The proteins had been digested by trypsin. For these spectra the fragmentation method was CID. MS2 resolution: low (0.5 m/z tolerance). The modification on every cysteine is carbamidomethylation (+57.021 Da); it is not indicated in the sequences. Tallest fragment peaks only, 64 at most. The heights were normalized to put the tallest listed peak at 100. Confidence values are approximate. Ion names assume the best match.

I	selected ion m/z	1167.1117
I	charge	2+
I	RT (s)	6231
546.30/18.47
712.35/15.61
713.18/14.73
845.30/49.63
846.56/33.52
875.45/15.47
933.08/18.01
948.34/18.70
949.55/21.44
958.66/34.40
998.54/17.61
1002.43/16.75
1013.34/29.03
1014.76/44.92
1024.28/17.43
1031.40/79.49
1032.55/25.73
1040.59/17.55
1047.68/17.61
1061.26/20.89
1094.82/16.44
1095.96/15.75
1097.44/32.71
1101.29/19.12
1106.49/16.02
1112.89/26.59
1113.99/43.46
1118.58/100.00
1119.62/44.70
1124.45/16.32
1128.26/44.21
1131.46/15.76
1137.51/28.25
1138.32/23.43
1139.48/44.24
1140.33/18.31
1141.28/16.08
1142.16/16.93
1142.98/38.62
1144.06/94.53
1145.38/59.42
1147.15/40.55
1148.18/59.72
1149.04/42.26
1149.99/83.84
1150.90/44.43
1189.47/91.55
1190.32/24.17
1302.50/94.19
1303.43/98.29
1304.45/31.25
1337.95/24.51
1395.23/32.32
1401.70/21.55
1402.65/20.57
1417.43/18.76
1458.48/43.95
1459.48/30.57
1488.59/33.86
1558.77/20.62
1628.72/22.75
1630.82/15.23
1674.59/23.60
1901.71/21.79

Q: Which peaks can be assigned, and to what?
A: y4 = 546.30, y7 +GEL = 845.30, y8 +I = 958.66, y9 +C = 1118.58, y10 +A = 1189.47, y11 +I = 1302.50, y12 +V = 1401.70, y13 +G = 1458.48, y15 +GL = 1628.72, y19++ = 1014.76, y21++ +AY = 1131.46, b9 = 875.45, b11 +GV = 1031.40, b15 = 1488.59, b17 +GE = 1674.59, y9-NH3 = 1101.29, b11-H2O = 1013.34, b11 13C = 1032.55, y9 13C = 1119.62, y10 13C = 1190.32, y12 13C = 1402.65, y13 13C = 1459.48

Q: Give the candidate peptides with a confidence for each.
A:
* AAYALSQGLGVIACIGELLEER | 0.99